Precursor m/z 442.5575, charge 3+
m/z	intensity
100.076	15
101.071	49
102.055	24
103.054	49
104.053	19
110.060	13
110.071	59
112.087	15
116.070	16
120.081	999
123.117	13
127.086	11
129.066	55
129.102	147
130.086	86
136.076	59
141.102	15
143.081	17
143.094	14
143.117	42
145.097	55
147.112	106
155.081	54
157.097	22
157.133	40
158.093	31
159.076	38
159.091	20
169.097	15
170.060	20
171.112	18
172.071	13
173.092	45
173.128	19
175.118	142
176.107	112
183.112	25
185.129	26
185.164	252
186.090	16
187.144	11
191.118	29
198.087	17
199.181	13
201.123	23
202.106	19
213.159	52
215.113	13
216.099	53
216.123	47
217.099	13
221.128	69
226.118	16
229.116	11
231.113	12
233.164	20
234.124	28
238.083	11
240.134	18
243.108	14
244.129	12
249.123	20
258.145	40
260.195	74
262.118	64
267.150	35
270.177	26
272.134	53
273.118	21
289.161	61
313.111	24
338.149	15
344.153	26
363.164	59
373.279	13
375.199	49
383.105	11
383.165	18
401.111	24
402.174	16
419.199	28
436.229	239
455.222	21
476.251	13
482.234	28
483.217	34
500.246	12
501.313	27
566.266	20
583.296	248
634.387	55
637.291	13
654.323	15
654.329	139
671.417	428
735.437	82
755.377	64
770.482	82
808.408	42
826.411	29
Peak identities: y1+ +R 175.118, y2+ +N 289.161, y3+ +F 436.229, y4+ +F 583.296, y5+ +A 654.329, y6+ +T 755.377, y7+ +A 826.411, b2+ +AG 129.066, b3+ +N 243.108, b4+ +T 344.153, b6+ +GV 500.246, y1-NH3+ 158.093, y2-NH3+ 272.134, y3-NH3+ 419.199, y4-NH3+ 566.266, y7-H2O+ 808.408, b5-H2O+ 383.165, b6-H2O+ 482.234, b6-NH3+ 483.217, b8-H2O+ 654.323, a2+ 101.071, a3+ 215.113, int(GV-CO) 129.102, int(VA-CO) 143.117, int(AT-CO) 145.097, int(AT-H2O) 155.081, int(GV) 157.097, int(TG) 159.076, int(VA) 171.112, int(GN) 172.071, int(AT) 173.092, int(NT-H2O) 198.087, int(NT) 216.099, int(ATA-H2O) 226.118, int(FN-CO) 234.124, int(TGV-H2O) 240.134, int(ATA) 244.129, int(TGV) 258.145, int(FN) 262.118, int(GNT) 273.118, imm. R-NH3 112.087, imm. F 120.081
Rank 1: AGNTGVATAFFNR 99%
Mass error: -1.3 ppm | Bond coverage: 10 of 12 | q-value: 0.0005 | Protein match: RNA helicase (DASC09_000610, A0AAV5QD93) | Order not shown by the fragments: A1-G2, G5-V6

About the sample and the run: The material is from Saccharomycopsis capsularis. Recorded for this sample: strain: Y-17639; genotype: wild type; material: cells; medium: YM agar; time: 24 days; condition: sporulation. The digest was prepared with trypsin. The mass spectrometer was Q Exactive. Note that fragments of known charge are reported as if singly charged.